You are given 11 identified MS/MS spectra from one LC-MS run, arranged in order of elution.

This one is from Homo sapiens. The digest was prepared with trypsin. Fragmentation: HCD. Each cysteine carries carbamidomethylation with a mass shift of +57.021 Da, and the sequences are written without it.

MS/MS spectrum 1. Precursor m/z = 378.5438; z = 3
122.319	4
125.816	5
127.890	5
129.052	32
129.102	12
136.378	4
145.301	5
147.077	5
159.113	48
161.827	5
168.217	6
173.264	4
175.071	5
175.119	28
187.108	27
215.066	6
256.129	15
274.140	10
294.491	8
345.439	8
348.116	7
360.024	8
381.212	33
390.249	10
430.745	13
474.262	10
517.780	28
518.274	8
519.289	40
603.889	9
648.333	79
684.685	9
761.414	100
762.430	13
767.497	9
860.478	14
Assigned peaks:
  175.119 y(1)
  390.249 y(3)
  519.289 y(4)
  648.333 y(5)
  761.414 y(6)
  381.212 y(6)++
  860.478 y(7)
  430.745 y(7)++
  474.262 y(8)++
  517.780 y(9)++
  187.108 b(2)
  274.140 b(3)
  256.129 b(3)-H2O
  159.113 a(2)
  147.077 internal SS-CO
  175.071 internal SS
Best match: VSSVLEESKR, 99%

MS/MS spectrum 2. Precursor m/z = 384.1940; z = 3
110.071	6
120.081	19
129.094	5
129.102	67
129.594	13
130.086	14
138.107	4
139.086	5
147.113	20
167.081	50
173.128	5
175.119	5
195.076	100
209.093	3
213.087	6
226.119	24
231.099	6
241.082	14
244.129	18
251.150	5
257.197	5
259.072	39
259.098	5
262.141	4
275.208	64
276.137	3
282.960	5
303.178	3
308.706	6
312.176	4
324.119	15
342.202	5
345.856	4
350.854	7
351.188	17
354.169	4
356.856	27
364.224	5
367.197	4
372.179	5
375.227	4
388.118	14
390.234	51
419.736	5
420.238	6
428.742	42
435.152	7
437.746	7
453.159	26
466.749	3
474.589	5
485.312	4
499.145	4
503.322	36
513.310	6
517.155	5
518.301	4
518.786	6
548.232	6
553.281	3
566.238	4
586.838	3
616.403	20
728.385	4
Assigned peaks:
  147.113 y(1)
  275.208 y(2)
  138.107 y(2)++
  390.234 y(3)
  503.322 y(4)
  616.403 y(5)
  308.706 y(5)++
  437.746 y(7)++
  129.102 y(1)-H2O
  130.086 y(1)-NH3
  257.197 y(2)-H2O
  129.594 y(2)-NH3++
  485.312 y(4)-H2O
  364.224 y(6)-H2O++
  428.742 y(7)-H2O++
  213.087 b(2)-CH4SO
  259.072 b(2)-H2O
  388.118 b(3)-H2O
  517.155 b(4)-H2O
  342.202 internal LLD
  354.169 internal EEL-H2O
  372.179 internal EEL
Best match: EM[Oxidation]EELLDKK, 99%

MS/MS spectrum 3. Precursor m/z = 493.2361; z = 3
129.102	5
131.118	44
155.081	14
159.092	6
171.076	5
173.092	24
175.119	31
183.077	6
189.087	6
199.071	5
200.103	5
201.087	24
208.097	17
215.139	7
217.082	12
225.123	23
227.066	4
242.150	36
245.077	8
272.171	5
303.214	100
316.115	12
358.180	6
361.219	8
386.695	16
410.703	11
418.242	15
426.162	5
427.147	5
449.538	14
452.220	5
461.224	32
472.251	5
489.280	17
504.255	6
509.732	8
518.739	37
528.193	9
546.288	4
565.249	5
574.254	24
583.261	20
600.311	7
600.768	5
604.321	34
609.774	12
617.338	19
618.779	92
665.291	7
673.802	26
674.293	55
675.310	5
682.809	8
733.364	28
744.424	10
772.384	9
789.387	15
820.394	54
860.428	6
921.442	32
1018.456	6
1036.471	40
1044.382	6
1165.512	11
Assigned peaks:
  175.119 y(1)
  303.214 y(2)
  418.242 y(3)
  604.321 y(4)
  733.364 y(5)
  820.394 y(6)
  410.703 y(6)++
  921.442 y(7)
  461.224 y(7)++
  1036.471 y(8)
  518.739 y(8)++
  1165.512 y(9)
  583.261 y(9)++
  618.779 y(10)++
  682.809 y(11)++
  242.150 b(2)
  358.180 y(5)-H2O++
  452.220 y(7)-H2O++
  1018.456 y(8)-H2O
  509.732 y(8)-H2O++
  574.254 y(9)-H2O++
  609.774 y(10)-H2O++
  673.802 y(11)-H2O++
  674.293 y(11)-NH3++
  225.123 b(2)-NH3
  171.076 internal TS-H2O
  173.092 internal AE-CO
  183.077 internal AE-H2O
  189.087 internal TS
  199.071 internal N[Deamidated]T-H2O
  200.103 internal QA
  201.087 internal AE
  217.082 internal N[Deamidated]T
  227.066 internal EN[Deamidated]-H2O
  245.077 internal EN[Deamidated]
  316.115 internal AEN[Deamidated]
  159.092 immonium W
Best match: LQAEN[Deamidated]TSEWDKR, 99%

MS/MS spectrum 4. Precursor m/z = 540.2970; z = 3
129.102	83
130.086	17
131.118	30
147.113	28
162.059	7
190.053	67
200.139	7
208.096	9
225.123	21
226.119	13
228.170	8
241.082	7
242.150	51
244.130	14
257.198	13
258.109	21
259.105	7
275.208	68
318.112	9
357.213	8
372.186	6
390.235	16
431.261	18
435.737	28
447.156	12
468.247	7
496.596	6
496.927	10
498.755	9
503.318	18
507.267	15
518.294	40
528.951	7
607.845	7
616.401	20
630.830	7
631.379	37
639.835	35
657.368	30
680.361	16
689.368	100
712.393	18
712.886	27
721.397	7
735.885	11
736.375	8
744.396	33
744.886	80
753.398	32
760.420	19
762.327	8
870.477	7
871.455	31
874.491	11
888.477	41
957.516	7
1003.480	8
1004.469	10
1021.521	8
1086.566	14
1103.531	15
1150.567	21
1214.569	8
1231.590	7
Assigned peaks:
  147.113 y(1)
  275.208 y(2)
  390.235 y(3)
  503.318 y(4)
  616.401 y(5)
  874.491 y(7)
  1021.521 y(8)
  1150.567 y(9)
  639.835 y(10)++
  689.368 y(11)++
  753.398 y(12)++
  242.150 b(2)
  1003.480 b(8)
  129.102 y(1)-H2O
  130.086 y(1)-NH3
  257.198 y(2)-H2O
  1086.566 y(9)-CH4SO
  630.830 y(10)-H2O++
  657.368 y(11)-CH4SO++
  680.361 y(11)-H2O++
  721.397 y(12)-CH4SO++
  744.396 y(12)-H2O++
  744.886 y(12)-NH3++
  225.123 b(2)-NH3
  228.170 internal VK
  244.130 internal DK
  357.213 internal VKE
Best match: IQVKEM[Oxidation]EELLDKK, 99%

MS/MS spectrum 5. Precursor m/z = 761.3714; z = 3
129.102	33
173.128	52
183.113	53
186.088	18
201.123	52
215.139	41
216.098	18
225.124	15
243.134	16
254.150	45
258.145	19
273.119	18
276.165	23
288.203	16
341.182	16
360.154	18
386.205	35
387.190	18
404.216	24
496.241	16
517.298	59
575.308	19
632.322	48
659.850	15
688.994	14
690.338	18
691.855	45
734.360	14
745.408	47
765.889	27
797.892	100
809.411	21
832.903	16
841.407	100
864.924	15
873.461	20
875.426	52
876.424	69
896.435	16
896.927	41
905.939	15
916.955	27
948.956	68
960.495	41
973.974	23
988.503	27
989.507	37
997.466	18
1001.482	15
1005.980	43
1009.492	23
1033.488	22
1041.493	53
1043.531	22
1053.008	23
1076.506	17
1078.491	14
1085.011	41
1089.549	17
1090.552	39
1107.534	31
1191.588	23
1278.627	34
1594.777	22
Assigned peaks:
  404.216 y(3)
  517.298 y(4)
  632.322 y(5)
  745.408 y(6)
  873.461 y(7)
  960.495 y(8)
  1107.534 y(9)
  691.855 y(11)++
  1594.777 y(13)
  797.892 y(13)++
  841.407 y(14)++
  948.956 y(16)++
  1005.980 y(17)++
  1041.493 y(18)++
  1085.011 y(19)++
  201.123 b(2)
  386.205 b(4)
  129.102 y(1)-H2O
  258.145 y(2)-H2O
  387.190 y(3)-NH3
  1043.531 y(9)-CH4SO
  659.850 y(11)-CH4SO++
  765.889 y(13)-CH4SO++
  809.411 y(14)-CH4SO++
  832.903 y(14)-NH3++
  896.435 y(15)-H2O++
  896.927 y(15)-NH3++
  916.955 y(16)-CH4SO++
  973.974 y(17)-CH4SO++
  997.466 y(17)-NH3++
  1009.492 y(18)-CH4SO++
  1053.008 y(19)-CH4SO++
  1076.506 y(19)-NH3++
  183.113 b(2)-H2O
  254.150 b(3)-H2O
  173.128 a(2)
  186.088 internal AN
  216.098 internal SQ
  273.119 internal SAN
  360.154 internal PDF
Best match: LSANSQSPDFKM[Oxidation]SQIDLQEK, 99%

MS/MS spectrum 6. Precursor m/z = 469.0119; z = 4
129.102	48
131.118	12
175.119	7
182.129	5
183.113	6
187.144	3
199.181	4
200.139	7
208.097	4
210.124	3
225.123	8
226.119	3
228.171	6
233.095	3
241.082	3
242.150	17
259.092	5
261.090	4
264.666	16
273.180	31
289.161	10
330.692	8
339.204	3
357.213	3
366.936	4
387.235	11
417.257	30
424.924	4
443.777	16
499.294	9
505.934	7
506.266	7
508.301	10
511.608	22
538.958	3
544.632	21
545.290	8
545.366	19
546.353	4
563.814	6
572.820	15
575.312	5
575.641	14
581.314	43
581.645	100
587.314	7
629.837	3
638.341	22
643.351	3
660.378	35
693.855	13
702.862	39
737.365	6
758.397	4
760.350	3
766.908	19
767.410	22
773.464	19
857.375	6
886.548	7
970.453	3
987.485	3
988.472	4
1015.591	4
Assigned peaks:
  175.119 y(1)
  289.161 y(2)
  417.257 y(3)
  273.180 y(4)++
  660.378 y(5)
  330.692 y(5)++
  773.464 y(6)
  387.235 y(6)++
  886.548 y(7)
  443.777 y(7)++
  1015.591 y(8)
  508.301 y(8)++
  339.204 y(8)+++
  572.820 y(9)++
  638.341 y(10)++
  702.862 y(11)++
  766.908 y(12)++
  511.608 y(12)+++
  544.632 y(13)+++
  587.314 y(14)+++
  242.150 b(2)
  987.485 b(8)
  264.666 y(4)-NH3++
  643.351 y(5)-NH3
  499.294 y(8)-H2O++
  563.814 y(9)-H2O++
  693.855 y(11)-H2O++
  758.397 y(12)-NH3++
  225.123 b(2)-NH3
  970.453 b(8)-NH3
  228.171 internal VK
  233.095 internal EM-CO
  241.082 internal EE-H2O
  259.092 internal EE
  261.090 internal EM
  357.213 internal VKE
  767.410 y(12)++ isotope
Best match: IQVKEMEELLDKKNR, 99%

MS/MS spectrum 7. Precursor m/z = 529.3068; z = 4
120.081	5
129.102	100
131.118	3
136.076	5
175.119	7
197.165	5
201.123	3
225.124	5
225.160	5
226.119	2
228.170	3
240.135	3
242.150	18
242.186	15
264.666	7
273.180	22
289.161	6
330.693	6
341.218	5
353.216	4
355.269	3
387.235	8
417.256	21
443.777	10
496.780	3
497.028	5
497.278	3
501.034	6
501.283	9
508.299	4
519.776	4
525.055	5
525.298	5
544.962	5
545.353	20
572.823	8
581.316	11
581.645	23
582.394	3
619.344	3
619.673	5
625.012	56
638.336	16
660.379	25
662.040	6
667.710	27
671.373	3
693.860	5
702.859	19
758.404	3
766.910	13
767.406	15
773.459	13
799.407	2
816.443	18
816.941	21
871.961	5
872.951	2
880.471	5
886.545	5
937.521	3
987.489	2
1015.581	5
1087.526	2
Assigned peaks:
  175.119 y(1)
  289.161 y(2)
  417.256 y(3)
  545.353 y(4)
  273.180 y(4)++
  660.379 y(5)
  330.693 y(5)++
  773.459 y(6)
  387.235 y(6)++
  886.545 y(7)
  443.777 y(7)++
  1015.581 y(8)
  508.299 y(8)++
  572.823 y(9)++
  638.336 y(10)++
  702.859 y(11)++
  766.910 y(12)++
  816.443 y(13)++
  880.471 y(14)++
  625.012 y(15)+++
  667.710 y(16)+++
  501.034 y(16)++++
  242.186 b(2)
  355.269 b(3)
  582.394 b(5)
  671.373 b(11)++
  264.666 y(4)-NH3++
  693.860 y(11)-H2O++
  758.404 y(12)-NH3++
  871.961 y(14)-NH3++
  225.160 b(2)-NH3
  525.055 precursor-NH3++++
  228.170 internal VK
  242.150 internal IQ
  341.218 internal IQV
  501.283 y(16)++++ isotope
  767.406 y(12)++ isotope
  816.941 y(13)++ isotope
Best match: LKIQVKEMEELLDKKNR, 99%

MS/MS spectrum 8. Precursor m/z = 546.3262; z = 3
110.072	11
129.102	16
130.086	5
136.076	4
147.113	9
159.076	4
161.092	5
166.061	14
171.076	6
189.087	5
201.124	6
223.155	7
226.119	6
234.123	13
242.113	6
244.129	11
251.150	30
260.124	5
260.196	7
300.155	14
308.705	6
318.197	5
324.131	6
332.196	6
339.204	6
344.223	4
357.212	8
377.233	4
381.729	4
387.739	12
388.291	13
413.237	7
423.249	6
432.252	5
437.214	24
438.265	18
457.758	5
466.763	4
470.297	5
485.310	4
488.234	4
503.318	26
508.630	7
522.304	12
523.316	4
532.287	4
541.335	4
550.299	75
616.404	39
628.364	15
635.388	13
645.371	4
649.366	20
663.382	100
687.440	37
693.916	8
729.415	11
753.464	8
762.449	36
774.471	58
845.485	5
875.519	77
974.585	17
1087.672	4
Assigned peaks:
  147.113 y(1)
  260.196 y(2)
  388.291 y(3)
  503.318 y(4)
  616.404 y(5)
  308.705 y(5)++
  687.440 y(6)
  344.223 y(6)++
  774.471 y(7)
  387.739 y(7)++
  875.519 y(8)
  438.265 y(8)++
  974.585 y(9)
  1087.672 y(10)
  693.916 y(13)++
  508.630 y(14)+++
  251.150 b(2)
  437.214 b(4)
  550.299 b(5)
  663.382 b(6)
  332.196 b(6)++
  762.449 b(7)
  381.729 b(7)++
  432.252 b(8)++
  129.102 y(1)-H2O
  130.086 y(1)-NH3
  485.310 y(4)-H2O
  532.287 b(5)-H2O
  645.371 b(6)-H2O
  845.485 b(8)-H2O
  423.249 b(8)-H2O++
  466.763 b(9)-H2O++
  223.155 a(2)
  522.304 a(5)
  635.388 a(6)
  159.076 internal SA
  161.092 internal TS-CO
  171.076 internal TS-H2O
  189.087 internal TS
  201.124 internal VT
  242.113 internal TSA-H2O
  244.129 internal DK
  260.124 internal TSA
  300.155 internal GEI
  324.131 internal HGE
  357.212 internal IDK
  413.237 internal GEIL
  470.297 internal IDKL
  110.072 immonium H
Best match: IHGEILVTSAIDKLK, 99%

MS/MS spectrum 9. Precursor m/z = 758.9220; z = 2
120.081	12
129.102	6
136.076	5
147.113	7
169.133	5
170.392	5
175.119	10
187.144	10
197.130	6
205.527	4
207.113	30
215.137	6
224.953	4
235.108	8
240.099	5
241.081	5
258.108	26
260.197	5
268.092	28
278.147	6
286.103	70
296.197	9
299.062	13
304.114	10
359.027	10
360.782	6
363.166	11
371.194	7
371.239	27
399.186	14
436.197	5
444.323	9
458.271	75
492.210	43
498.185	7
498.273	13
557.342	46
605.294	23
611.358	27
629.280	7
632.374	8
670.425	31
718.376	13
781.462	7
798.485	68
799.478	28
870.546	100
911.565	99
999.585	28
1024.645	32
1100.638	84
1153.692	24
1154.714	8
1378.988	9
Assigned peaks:
  175.119 y(1)
  371.239 y(3)
  458.271 y(4)
  557.342 y(5)
  670.425 y(6)
  798.485 y(7)
  911.565 y(8)
  1024.645 y(9)
  1153.692 y(10)
  235.108 b(2)
  363.166 b(3)
  492.210 b(4)
  605.294 b(5)
  718.376 b(6)
  781.462 y(7)-NH3
  632.374 y(11)-H2O++
  207.113 a(2)
  169.133 internal PV-CO
  197.130 internal PV
  240.099 internal QE-H2O
  258.108 internal QE
  371.194 internal QEI
  120.081 immonium F
Best match: SFQEILQIVSPVR with an M+1 precursor, 90%

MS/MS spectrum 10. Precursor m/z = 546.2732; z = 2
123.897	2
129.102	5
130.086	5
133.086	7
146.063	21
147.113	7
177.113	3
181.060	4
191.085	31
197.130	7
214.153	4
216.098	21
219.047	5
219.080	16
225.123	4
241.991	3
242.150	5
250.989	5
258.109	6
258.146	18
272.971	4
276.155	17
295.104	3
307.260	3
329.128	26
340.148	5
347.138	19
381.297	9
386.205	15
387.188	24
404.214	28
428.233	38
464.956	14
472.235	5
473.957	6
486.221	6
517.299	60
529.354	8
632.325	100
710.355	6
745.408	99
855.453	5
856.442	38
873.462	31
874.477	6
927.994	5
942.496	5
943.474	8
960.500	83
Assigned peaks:
  147.113 y(1)
  276.155 y(2)
  404.214 y(3)
  517.299 y(4)
  632.325 y(5)
  745.408 y(6)
  873.462 y(7)
  960.500 y(8)
  219.080 b(2)
  347.138 b(3)
  129.102 y(1)-H2O
  130.086 y(1)-NH3
  258.146 y(2)-H2O
  386.205 y(3)-H2O
  387.188 y(3)-NH3
  855.453 y(7)-H2O
  856.442 y(7)-NH3
  428.233 y(7)-H2O++
  942.496 y(8)-H2O
  943.474 y(8)-NH3
  329.128 b(3)-H2O
  191.085 a(2)
  214.153 internal QI-CO
  216.098 internal SQ
  242.150 internal QI
  258.109 internal QE
  486.221 internal DLQE
Best match: MSQIDLQEK, 99%

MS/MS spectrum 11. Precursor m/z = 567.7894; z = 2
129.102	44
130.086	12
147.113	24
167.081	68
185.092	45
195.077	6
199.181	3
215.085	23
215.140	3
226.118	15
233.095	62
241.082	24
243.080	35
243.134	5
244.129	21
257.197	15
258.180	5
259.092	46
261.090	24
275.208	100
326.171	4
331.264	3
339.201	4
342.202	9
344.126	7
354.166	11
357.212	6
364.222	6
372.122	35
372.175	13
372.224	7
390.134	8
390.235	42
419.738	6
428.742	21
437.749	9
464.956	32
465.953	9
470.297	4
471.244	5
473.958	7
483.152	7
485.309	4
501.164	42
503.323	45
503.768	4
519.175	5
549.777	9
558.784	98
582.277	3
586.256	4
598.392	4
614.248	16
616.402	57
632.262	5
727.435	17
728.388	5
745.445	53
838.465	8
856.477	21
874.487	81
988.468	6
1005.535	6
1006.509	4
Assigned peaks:
  147.113 y(1)
  275.208 y(2)
  390.235 y(3)
  503.323 y(4)
  616.402 y(5)
  745.445 y(6)
  874.487 y(7)
  437.749 y(7)++
  1005.535 y(8)
  261.090 b(2)
  390.134 b(3)
  519.175 b(4)
  632.262 b(5)
  988.468 b(8)
  129.102 y(1)-H2O
  130.086 y(1)-NH3
  257.197 y(2)-H2O
  258.180 y(2)-NH3
  372.224 y(3)-H2O
  485.309 y(4)-H2O
  598.392 y(5)-H2O
  727.435 y(6)-H2O
  364.222 y(6)-H2O++
  856.477 y(7)-H2O
  428.742 y(7)-H2O++
  243.080 b(2)-H2O
  372.122 b(3)-H2O
  501.164 b(4)-H2O
  614.248 b(5)-H2O
  233.095 a(2)
  558.784 precursor-H2O++
  215.140 internal EL-CO
  241.082 internal EE-H2O
  243.134 internal EL
  244.129 internal DK
  259.092 internal EE
  342.202 internal LLD
  354.166 internal EEL-H2O
  357.212 internal LDK
  372.175 internal EEL
  470.297 internal LLDK
  471.244 internal ELLD
Best match: EMEELLDKK, 99%